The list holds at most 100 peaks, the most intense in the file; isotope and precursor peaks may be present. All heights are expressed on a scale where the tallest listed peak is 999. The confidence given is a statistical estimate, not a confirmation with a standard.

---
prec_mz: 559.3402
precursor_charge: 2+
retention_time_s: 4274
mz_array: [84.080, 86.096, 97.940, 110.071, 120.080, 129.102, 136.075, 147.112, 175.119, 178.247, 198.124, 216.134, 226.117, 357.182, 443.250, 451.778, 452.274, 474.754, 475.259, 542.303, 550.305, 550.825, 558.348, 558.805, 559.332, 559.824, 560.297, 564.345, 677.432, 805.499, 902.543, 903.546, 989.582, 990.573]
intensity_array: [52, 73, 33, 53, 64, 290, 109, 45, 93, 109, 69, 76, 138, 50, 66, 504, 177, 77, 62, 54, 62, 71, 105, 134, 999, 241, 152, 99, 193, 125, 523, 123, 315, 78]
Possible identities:
* KSPQLLIYR (confidence 99%)
Mods: none | Formula: C52H88N14O13 | Explained intensity: 47% | Bonds covered: 6 of 8 | Observed mass: 1116.666 Da
Assignments:
y1: 175.12
y4: 564.35
y5: 677.43
y6: 805.50
y7: 902.54
y7++: 451.78
y8: 989.58
b2: 216.13
b2-H2O: 198.12
parent-NH3++: 550.83
int. PQ: 226.12
immonium K-NH3: 84.08
immonium L/I: 86.10
immonium Y: 136.08
y7 M+1: 903.55

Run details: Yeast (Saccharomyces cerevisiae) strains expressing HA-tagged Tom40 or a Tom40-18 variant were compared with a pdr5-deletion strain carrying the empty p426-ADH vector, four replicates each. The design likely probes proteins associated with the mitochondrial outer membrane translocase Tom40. The sample: organism: Saccharomyces cerevisiae. Proteolytic enzyme: trypsin. Ion dissociation was performed by HCD.